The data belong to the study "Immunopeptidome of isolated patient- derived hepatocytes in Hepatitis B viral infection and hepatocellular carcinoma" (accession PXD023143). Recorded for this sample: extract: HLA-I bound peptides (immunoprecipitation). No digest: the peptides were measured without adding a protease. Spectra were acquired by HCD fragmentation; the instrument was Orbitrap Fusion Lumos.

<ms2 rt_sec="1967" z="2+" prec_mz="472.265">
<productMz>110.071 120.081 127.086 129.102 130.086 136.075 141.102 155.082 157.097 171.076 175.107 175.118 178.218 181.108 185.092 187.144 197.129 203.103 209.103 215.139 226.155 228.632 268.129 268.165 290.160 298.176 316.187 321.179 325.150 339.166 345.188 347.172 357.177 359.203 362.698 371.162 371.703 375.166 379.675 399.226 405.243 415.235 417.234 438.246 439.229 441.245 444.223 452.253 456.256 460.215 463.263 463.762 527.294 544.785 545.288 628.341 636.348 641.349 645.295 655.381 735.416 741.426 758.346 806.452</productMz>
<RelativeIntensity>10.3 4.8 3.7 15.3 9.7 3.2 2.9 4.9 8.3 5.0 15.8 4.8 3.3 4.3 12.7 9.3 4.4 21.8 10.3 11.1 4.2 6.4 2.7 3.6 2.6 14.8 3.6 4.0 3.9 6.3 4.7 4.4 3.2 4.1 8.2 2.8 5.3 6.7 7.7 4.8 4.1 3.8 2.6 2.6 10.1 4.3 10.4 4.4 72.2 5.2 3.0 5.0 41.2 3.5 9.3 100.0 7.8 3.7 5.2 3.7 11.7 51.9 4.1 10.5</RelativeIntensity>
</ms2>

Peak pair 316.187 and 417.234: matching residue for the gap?
The residue mass of threonine (T) is 101.048, which matches the gap of 101.047.

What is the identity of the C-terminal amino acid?
Arginine [R].

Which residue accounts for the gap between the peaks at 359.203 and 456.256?
The gap amounts to 97.053; the matching residue is proline (P) at residue mass 97.053.

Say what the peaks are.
{"628.341": "y6", "456.256": "y4", "741.426": "y7", "527.294": "y5", "203.103": "b2", "175.107": "a2", "298.176": "b3-H2O", "185.092": "b2-H2O", "215.139": "internal TI", "439.229": "y4-NH3", "187.144": "internal TI-CO", "228.632": "y4^2", "399.226": "b4-H2O", "175.118": "y1", "197.129": "internal TI-H2O", "359.203": "y3", "316.187": "b3", "463.263": "parent-H2O^2", "438.246": "y4-H2O", "417.234": "b4"}

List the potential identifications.
- TTITAPPSR 99%

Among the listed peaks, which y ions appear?
y1, y3, y4, y5, y6 and y7.

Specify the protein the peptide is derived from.
Stearoyl-CoA desaturase (SCD, O00767), residues 18 to 26.

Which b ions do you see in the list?
b2, b3 and b4.